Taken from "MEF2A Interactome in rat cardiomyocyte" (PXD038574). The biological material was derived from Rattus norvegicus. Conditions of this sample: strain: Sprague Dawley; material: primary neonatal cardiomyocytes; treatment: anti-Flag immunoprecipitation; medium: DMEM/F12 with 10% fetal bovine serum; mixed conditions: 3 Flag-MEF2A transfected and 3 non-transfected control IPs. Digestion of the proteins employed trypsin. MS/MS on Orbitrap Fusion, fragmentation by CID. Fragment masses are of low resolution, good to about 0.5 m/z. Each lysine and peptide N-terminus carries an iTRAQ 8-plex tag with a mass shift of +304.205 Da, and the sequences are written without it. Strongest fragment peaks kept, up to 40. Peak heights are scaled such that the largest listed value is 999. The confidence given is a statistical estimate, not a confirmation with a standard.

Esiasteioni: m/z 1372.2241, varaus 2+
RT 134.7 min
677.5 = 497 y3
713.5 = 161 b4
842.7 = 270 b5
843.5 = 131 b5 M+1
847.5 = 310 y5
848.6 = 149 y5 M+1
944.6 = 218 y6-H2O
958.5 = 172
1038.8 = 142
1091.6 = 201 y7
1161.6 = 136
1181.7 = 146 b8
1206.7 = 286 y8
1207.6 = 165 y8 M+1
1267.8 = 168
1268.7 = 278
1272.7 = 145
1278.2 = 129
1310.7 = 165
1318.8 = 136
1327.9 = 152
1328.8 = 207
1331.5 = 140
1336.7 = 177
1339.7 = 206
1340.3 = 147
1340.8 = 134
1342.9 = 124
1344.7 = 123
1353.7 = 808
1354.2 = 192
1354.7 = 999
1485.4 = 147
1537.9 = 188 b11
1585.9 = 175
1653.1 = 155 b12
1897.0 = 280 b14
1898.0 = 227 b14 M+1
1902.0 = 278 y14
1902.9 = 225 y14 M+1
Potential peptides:
1) PVIVEPLEQLDDEDGLPEK (prob. 90%)
Modifications: only the fixed ones | Share of listed intensity explained: 43% | Precursor neutral mass: 2742.434 Da | Residues whose order the peaks leave open: P1-V4, P6-E8, Q9-D11, E13-D14, G15-L16, P17-K19